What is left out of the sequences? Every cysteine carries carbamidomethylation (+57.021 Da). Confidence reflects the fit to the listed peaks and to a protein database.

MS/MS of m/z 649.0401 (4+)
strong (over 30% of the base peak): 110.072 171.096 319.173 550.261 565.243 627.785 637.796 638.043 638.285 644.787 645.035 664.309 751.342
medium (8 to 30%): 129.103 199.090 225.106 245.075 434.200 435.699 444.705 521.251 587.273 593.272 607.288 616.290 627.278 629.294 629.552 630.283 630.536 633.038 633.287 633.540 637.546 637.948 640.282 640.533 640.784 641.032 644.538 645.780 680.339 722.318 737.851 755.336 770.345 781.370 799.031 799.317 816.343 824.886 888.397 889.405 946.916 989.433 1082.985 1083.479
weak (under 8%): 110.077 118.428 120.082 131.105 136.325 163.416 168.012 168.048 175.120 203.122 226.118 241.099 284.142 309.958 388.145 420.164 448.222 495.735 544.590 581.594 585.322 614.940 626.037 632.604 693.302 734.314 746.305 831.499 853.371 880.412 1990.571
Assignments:
| m/z | ion |
|---|---|
| 110.072 | immonium H |
| 175.120 | y1 |
| 245.075 | internal-DE |
| 319.173 | y3 |
| 388.145 | internal-SGQD |
| 434.200 | y4 |
| 435.699 | y8-H2O^2+ |
| 444.705 | y8^2+ |
| 521.251 | y14^3+ |
| 550.261 | y15^3+ |
| 565.243 | y5 |
| 593.272 | y16^3+ |
| 607.288 | y11-H2O^2+ |
| 614.940 | b16^3+ |
| 616.290 | y11^2+ |
| 644.538 | precursor-H2O^4+ |
| 644.787 | precursor-NH3^4+ |
| 645.035 | precursor-NH3^4+ 13C |
| 664.309 | y6 |
| 680.339 | y12^2+ |
| 693.302 | y19^3+ |
| 722.318 | y20^3+ |
| 734.314 | y7-NH3 |
| 737.851 | y13^2+ |
| 751.342 | y7 |
| 755.336 | y21^3+ |
| 781.370 | y14^2+ |
| 799.031 | y22^3+ |
| 824.886 | y15^2+ |
| 880.412 | y16-H2O^2+ |
| 888.397 | y8 |
| 889.405 | y16^2+ |
| 946.916 | y17^2+ |
| 989.433 | y9 |
| 1082.985 | y20^2+ |
| 1083.479 | y20^2+ 13C |
Possible sequences:
1) (+42.01)-RMVSGQDESSDKEITHSVMDSGR (probable, 90%)
Molecular formula: C102H169N33O42S2
Monoisotopic mass: 2592.1544 Da
Mass error: -8.9 ppm
Explained intensity: 59%
Cleavages seen: 19 of 22
Protein match: Protein DDI1 homolog 1 (DDI1, Q8WTU0)
Position in protein: 371-393
Taxon: Homo sapiens
Neutral mass: 2592.131 Da
Order not fixed by the main ion series: G5-Q6, E13-I14, S21-G22

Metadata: The sample derives from Homo sapiens. Ion dissociation was performed by HCD.